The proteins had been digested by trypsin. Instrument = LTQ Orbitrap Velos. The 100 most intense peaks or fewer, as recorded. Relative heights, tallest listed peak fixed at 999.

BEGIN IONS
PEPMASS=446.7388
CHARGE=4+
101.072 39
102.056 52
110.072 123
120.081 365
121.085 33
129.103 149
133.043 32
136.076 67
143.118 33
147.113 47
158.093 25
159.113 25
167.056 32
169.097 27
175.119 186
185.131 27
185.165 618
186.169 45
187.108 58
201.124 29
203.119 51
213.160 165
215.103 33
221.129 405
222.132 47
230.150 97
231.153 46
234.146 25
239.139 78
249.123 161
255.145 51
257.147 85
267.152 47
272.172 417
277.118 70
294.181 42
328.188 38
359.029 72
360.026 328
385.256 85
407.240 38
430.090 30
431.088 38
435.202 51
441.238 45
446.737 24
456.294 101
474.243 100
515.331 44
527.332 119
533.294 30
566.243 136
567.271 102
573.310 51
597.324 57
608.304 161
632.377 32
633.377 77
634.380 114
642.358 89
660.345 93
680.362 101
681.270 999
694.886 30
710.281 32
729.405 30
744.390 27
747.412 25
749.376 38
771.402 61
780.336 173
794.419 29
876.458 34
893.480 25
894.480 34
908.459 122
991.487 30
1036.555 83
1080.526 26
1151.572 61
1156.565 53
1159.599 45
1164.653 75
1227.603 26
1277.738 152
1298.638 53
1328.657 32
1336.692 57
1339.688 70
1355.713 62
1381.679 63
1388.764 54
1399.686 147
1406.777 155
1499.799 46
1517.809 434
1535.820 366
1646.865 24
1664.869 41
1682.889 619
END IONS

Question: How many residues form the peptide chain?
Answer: It has 15 residues.

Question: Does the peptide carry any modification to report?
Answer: None to report.

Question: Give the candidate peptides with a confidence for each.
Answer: TFEELKKHEDAAIPR
Probability correct: 0.99
Next best: none

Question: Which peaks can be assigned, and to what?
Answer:
- immonium E, 102.056
- immonium H, 110.072
- immonium F, 120.081
- immonium F isotope, 121.085
- y1-NH3, 158.093
- y1, 175.119
- internal AI, 185.131
- a2, 221.129
- a2 isotope, 222.132
- b2, 249.123
- y2-NH3, 255.145
- y2, 272.172
- internal FE, 277.118
- y3, 385.256
- p^4+, 446.737
- y4, 456.294
- y5, 527.332
- y6, 642.358
- y12-H2O^2+, 694.886
- y7, 771.402
- y8, 908.459
- y9, 1036.555
- y10, 1164.653
- y11, 1277.738
- b11, 1328.657
- b12-H2O, 1381.679
- y12-H2O, 1388.764
- b12, 1399.686
- y12, 1406.777
- y13-H2O, 1517.809
- y13, 1535.820
- y14-H2O, 1664.869
- y14, 1682.889

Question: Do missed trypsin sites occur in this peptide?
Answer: The sequence shows 2: after K6 and K7.